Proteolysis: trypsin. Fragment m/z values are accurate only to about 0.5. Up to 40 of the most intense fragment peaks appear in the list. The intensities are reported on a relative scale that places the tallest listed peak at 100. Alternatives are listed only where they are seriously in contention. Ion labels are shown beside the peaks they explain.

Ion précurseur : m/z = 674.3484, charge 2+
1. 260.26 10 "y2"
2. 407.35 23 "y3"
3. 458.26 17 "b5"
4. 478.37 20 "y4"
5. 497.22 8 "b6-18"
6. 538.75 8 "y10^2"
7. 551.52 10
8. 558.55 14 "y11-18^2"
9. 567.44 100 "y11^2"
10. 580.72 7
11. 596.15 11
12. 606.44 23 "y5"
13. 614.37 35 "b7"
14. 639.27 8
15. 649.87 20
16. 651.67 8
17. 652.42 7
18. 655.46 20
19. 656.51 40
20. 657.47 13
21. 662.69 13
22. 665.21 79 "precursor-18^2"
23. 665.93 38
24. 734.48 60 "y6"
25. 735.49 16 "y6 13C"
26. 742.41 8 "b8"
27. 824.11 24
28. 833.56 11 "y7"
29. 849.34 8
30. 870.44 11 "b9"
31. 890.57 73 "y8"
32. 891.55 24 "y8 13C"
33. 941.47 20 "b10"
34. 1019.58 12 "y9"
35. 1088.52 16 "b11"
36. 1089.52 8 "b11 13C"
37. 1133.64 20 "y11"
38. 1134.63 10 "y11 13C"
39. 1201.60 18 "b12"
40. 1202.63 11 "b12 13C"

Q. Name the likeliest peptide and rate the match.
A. DVGGEGVQQAFLK, probability 0.99

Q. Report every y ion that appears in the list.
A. y2, y3, y4, y5, y6, y7, y8, y9, y10 and y11.

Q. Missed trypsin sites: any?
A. None present.